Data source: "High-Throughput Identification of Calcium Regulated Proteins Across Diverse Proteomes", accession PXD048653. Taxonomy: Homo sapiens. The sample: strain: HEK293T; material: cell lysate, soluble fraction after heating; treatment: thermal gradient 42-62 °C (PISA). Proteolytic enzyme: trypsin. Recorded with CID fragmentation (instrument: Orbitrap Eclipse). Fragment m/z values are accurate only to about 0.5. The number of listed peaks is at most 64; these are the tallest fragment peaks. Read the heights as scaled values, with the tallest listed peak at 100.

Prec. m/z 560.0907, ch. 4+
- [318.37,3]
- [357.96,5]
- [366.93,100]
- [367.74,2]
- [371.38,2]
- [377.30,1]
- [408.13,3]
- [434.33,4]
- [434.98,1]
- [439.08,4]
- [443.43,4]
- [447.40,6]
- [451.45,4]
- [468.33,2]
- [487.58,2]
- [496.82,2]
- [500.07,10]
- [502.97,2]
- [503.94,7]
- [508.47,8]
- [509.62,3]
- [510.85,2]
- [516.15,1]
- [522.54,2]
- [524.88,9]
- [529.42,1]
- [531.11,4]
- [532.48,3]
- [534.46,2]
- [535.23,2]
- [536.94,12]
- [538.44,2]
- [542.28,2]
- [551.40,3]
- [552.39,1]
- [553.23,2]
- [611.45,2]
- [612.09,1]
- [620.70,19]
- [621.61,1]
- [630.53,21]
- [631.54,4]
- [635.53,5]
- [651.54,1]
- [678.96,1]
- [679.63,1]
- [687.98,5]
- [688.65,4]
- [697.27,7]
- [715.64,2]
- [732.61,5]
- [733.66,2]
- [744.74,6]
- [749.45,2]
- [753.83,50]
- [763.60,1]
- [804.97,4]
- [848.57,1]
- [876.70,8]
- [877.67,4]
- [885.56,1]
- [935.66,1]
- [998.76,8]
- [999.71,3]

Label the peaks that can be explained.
[(451.45, "y1 +K[TMTpro]"), (538.44, "y2 +S"), (635.53, "y3 +P"), (732.61, "y4 +P"), (366.93, "y4 2+"), (620.70, "y9 2+"), (434.33, "b1 +[TMTpro]-E"), (630.53, "b3 +PV"), (998.76, "b7"), (500.07, "b7 2+"), (753.83, "b12 2+"), (733.66, "y4 isotope"), (999.71, "b7 isotope")]

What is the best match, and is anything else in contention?
  [TMTpro]-EPVPSALPPSLIPPSK[TMTpro] 99%

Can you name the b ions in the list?
b1, b3, b7 and b12.

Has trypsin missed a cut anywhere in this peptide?
Zero missed sites.